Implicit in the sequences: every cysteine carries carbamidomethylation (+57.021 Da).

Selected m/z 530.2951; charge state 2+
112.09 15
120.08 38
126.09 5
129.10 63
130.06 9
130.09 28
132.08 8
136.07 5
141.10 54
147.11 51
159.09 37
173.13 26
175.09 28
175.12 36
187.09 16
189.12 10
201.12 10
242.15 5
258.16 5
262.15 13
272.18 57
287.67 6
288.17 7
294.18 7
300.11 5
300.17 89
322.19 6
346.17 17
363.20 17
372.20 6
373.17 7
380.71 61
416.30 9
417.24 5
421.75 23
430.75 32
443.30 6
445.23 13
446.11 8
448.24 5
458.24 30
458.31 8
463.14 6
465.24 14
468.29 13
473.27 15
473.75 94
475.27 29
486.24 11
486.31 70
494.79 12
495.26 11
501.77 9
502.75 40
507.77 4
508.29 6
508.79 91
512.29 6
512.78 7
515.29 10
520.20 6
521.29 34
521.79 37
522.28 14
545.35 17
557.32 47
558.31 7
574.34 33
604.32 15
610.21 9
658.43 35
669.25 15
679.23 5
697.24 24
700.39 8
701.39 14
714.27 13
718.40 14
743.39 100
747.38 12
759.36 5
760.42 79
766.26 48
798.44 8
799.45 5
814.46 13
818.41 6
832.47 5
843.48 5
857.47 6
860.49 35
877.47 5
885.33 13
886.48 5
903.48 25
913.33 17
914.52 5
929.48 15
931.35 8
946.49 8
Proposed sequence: LWWVGRSR
Confidence in the match: 0.98
Modifications: none
Formula: C50H74N16O10
Error: -1.6 ppm
Matched intensity: 41%
Bonds covered: 6 of 7
Fragment matches:
* 112.09 = imm. R-NH3
* 159.09 = imm. W
* 175.12 = y1
* 262.15 = y2
* 272.18 = a2
* 287.67 = y5++
* 300.17 = b2
* 372.20 = y6-NH3++
* 380.71 = y6++
* 458.24 = y4-NH3
* 465.24 = y7-NH3++
* 473.75 = y7++
* 475.27 = y4
* 486.24 = b3
* 521.29 = p-H2O++
* 521.79 = p-NH3++
* 557.32 = y5-NH3
* 574.34 = y5
* 743.39 = y6-NH3
* 760.42 = y6
* 798.44 = b6
* 929.48 = y7-NH3
* 946.49 = y7

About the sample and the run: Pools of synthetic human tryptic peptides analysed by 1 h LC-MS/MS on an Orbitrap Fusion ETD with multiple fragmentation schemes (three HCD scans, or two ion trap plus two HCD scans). The sample: run type: standard. The method of fragmentation was HCD. Sample: chemically synthesised peptides.